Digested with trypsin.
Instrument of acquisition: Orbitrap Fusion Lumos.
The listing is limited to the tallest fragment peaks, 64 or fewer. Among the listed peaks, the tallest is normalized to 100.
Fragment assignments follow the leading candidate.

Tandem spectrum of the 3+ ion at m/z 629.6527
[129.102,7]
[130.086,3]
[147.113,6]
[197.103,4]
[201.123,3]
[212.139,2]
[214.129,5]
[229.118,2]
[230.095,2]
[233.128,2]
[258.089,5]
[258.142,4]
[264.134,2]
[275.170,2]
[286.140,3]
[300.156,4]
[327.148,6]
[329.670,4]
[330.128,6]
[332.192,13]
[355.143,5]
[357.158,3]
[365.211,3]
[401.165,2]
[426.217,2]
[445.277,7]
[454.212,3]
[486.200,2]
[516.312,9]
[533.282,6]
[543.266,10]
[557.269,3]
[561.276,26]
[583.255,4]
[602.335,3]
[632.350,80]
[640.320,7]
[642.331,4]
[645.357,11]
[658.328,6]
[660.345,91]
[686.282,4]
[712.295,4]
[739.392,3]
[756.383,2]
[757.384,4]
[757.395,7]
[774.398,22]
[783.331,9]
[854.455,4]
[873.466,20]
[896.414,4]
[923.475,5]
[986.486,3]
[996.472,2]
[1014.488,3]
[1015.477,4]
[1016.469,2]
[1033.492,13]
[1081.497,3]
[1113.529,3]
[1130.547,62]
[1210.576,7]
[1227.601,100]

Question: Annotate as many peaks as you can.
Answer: 147.113 = y1 +K | 275.170 = y2 +Q | 332.192 = y3 +G | 445.277 = y4 +L | 516.312 = y5 +A | 645.357 = y6 +E | 774.398 = y7 +E | 873.466 = y8 +V | 1033.492 = y9 +C[Carbamidomethyl] | 1130.547 = y10 +P | 1227.601 = y11 +P | 214.129 = b2 +GR | 561.276 = b5 +PYS | 660.345 = b6 +V | 757.395 = b7 +P | 854.455 = b8 +P | 1014.488 = b9 +C[Carbamidomethyl] | 129.102 = y1-H2O | 130.086 = y1-NH3 | 258.142 = y2-NH3 | 756.383 = y7-H2O | 1015.477 = y9-H2O | 1016.469 = y9-NH3 | 1210.576 = y11-NH3 | 197.103 = b2-NH3 | 543.266 = b5-H2O | 642.331 = b6-H2O | 739.392 = b7-H2O | 996.472 = b9-H2O | 533.282 = a5 | 632.350 = a6 | 986.486 = a9 | 201.123 = int(VE-CO) | 229.118 = int(VE) | 230.095 = int(PC[Carbamidomethyl]-CO) | 258.089 = int(PC[Carbamidomethyl]) | 330.128 = int(EEA) | 355.143 = int(PPC[Carbamidomethyl]) | 357.158 = int(PC[Carbamidomethyl]V) | 454.212 = int(VPPC[Carbamidomethyl]) | 486.200 = int(PC[Carbamidomethyl]VE) | 583.255 = int(PPC[Carbamidomethyl]VE) | 686.282 = int(PC[Carbamidomethyl]VEEA) | 712.295 = int(PPC[Carbamidomethyl]VEE)

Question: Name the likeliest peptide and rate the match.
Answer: GRPYSVPPC[Carbamidomethyl]VEEALGQK
Estimated probability: 0.99

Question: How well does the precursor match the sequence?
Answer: theoretical_mz=629.6525; error=+0.3 ppm.

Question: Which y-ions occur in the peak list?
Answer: y1, y2, y3, y4, y5, y6, y7, y8, y9, y10 and y11.

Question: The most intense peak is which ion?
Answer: The signal at m/z 1227.601 is annotated y11: the last 11 residues (PPCVEEALGQK), charge 1+.